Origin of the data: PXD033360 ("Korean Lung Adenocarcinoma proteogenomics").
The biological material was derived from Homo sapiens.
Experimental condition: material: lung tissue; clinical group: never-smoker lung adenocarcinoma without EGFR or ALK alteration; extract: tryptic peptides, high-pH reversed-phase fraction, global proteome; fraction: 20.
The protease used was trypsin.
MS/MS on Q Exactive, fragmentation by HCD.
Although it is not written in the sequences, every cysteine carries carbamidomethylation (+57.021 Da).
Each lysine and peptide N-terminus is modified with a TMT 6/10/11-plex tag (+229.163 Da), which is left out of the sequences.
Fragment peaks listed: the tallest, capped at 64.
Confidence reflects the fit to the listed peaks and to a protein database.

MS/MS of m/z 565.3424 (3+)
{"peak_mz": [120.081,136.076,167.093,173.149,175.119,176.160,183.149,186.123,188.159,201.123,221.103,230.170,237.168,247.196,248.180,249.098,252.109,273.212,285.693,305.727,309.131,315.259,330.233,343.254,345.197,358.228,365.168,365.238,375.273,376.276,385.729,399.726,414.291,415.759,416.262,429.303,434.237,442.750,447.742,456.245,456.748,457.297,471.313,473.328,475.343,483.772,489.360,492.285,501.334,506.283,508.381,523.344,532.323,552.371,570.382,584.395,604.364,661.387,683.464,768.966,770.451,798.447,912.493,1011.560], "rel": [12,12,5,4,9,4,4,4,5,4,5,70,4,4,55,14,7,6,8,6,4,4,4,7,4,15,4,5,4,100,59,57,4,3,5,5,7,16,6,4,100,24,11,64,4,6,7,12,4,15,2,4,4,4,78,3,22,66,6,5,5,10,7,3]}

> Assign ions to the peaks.
- imm F, 120.081
- intact tag, 230.170
- y2²⁺, 237.168
- int(HN), 252.109
- y3²⁺, 285.693
- int(GHN), 309.131
- a1, 330.233
- b1, 358.228
- y1, 376.276
- b5²⁺, 399.726
- a2, 429.303
- b6-H2O²⁺, 447.742
- b6²⁺, 456.748
- b2, 457.297
- y2, 473.328
- b7²⁺, 506.283
- y3-H2O, 552.371
- y3, 570.382
- b3, 604.364
- b4, 661.387
- y4, 683.464
- a5, 770.451
- b5, 798.447
- b6, 912.493
- b7, 1011.560

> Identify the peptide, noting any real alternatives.
QVFGHNVIPPK, probability 0.99

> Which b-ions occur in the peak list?
b1, b2, b3, b4, b5, b6 and b7.

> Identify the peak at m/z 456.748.
Assignment for m/z 456.748: b6²⁺, i.e. the first 6 residues (QVFGHN), charge 2+.

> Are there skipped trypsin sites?
No missed cleavages.

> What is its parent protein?
Plasma membrane calcium-transporting ATPase 4 (ATP2B4, P23634), residues 78 to 88.